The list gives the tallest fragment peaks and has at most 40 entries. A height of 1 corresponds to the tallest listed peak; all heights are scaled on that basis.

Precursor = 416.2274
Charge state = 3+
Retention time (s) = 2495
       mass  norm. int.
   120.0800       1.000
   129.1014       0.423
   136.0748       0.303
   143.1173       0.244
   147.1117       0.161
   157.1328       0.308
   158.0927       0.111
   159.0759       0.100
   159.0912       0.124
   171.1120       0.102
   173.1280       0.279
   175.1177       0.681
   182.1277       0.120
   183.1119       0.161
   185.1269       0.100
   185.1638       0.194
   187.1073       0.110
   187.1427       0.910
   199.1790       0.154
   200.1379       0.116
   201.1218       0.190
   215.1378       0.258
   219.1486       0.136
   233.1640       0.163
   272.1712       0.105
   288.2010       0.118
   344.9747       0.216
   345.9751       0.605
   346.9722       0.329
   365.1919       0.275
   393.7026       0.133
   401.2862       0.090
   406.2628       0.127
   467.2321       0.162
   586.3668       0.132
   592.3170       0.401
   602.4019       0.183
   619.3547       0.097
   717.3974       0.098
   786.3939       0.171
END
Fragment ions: Imm-F at 120.0800; y_1-17 at 158.0927; y_1 at 175.1177; a_2 at 187.1427; b_2 at 215.1378; y_6(2+) at 365.1919; y_7(2+) at 393.7026; y_8(2+) at 467.2321; y_5 at 592.3170; y_7 at 786.3939
Putative peptide: TLVFGHGFNVR
Conf.: very high, 99%
Mass error: -1.2 ppm | Explained intensity: 42% | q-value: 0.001 | Neutral mass: 1245.660 Da

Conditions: Recorded for this sample: material: tomb wall material. Peptides were produced with trypsin as the protease. Spectra were acquired on Orbitrap Exploris 480.